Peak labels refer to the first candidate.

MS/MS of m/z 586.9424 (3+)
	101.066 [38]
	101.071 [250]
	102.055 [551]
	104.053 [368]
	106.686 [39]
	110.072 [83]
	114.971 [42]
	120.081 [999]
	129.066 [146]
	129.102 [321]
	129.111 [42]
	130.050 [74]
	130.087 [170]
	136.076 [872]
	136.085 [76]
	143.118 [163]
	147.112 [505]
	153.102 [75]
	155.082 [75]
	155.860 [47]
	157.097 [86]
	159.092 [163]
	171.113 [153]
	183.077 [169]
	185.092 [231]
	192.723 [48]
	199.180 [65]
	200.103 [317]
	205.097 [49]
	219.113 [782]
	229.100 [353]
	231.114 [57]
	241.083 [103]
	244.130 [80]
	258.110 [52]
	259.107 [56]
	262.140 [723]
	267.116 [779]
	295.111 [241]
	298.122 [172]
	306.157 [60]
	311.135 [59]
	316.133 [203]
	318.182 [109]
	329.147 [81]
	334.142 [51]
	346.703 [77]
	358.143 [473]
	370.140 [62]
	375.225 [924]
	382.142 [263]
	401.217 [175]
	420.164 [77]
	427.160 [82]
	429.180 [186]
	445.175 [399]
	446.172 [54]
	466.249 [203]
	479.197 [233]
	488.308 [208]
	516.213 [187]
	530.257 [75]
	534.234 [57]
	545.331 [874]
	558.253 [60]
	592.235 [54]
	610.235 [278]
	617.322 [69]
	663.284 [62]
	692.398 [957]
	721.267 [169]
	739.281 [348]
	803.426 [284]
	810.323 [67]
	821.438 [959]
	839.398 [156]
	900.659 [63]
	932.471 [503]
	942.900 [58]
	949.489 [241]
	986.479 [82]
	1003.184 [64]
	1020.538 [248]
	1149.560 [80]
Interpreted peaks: 101.071 [Imm-Q], 102.055 [Imm-E], 104.053 [Imm-M], 120.081 [Imm-F], 129.102 [y1-18], 130.087 [y1-17], 136.076 [Imm-Y], 143.118 [int(GI-28)], 147.112 [y1], 157.097 [int(SP-28)], 171.113 [int(GI)], 185.092 [int(SP)], 200.103 [int(AQ)], 205.097 [int(FG)], 229.100 [int(PM)], 244.130 [y2-18], 258.110 [int(QE)], 262.140 [y2], 267.116 [a2], 295.111 [b2], 298.122 [int(MSP-18)], 311.135 [int(EAQ-18)], 316.133 [int(MSP)], 318.182 [int(FGI)], 329.147 [int(EAQ)], 334.142 [int(EFG)], 346.703 [y6^2], 358.143 [int(PME)], 375.225 [y3], 382.142 [b3], 429.180 [int(PMEA)], 445.175 [int(SPME)], 466.249 [y8-18^2], 479.197 [b4], 488.308 [y4], 545.331 [y5], 592.235 [b5-18], 610.235 [b5], 692.398 [y6], 721.267 [b6-18], 739.281 [b6], 803.426 [y7-18], 810.323 [b7], 821.438 [y7], 932.471 [y8-17], 949.489 [y8], 1020.538 [y9]
Leading candidate: YMSPMEAQEFGILDK
Confidence: 0.99
Modifications: none | Calculated mass: 1757.8004 Da | Error: +2.8 ppm | Matched intensity: 81% | Backbone bonds with an ion: 13 of 14 | Protein match: ATP-dependent Clp protease proteolytic subunit, mitochondrial (CLPP, Q16740) | Position in protein: 229-243 | Species: Homo sapiens

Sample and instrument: Sample organism: Homo sapiens. Experimental condition: material: FFPE prostate tissue; extract: whole cell protein extract; method: super-SILAC spike-in, SAX fractionation, Q Exactive. The digesting enzyme was trypsin. Fragmentation technique: HCD.